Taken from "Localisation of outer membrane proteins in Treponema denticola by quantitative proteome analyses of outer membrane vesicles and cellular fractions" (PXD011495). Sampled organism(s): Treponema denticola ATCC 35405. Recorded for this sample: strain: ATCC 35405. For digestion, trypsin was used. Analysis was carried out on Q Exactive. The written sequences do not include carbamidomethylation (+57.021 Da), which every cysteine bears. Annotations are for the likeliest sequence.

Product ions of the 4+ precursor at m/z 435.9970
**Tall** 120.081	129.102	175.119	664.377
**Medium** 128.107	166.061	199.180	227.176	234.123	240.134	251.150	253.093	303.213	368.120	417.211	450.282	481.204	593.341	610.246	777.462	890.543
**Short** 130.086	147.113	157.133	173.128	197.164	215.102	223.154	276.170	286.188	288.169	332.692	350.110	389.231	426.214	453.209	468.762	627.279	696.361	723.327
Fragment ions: {"y1 +R": 175.119, "y2 +K": 303.213, "y3 +F": 450.282, "y4 +E(me)": 593.341, "y5 +A": 664.377, "y5++": 332.692, "y6 +L": 777.462, "y6++": 389.231, "y7 +L": 890.543, "b2 +IH": 251.150, "b4 +DD": 481.204, "b6 +LE": 723.327, "b7++ +K": 426.214, "y2-NH3": 286.188, "y4-H2O++": 288.169, "b7-H2O++": 417.211, "a2": 223.154, "a4": 453.209, "internal-LL-CO": 199.180, "internal-AE(me)": 215.102, "internal-LL": 227.176, "internal-HD": 253.093, "internal-FK": 276.170, "internal-HDD": 368.120, "Imm-F": 120.081}
Ranked matches:
#1 IHDDLEKLLAE(me)FKR, probability 0.90
Modified residues: methylation on E11
Chemical formula: C79H129N21O23
Precursor mass error: +1.1 ppm
Protein's organism: Treponema denticola
Observed mass: 1739.959 Da
Order not shown by the fragments: I1-H2, L5-E6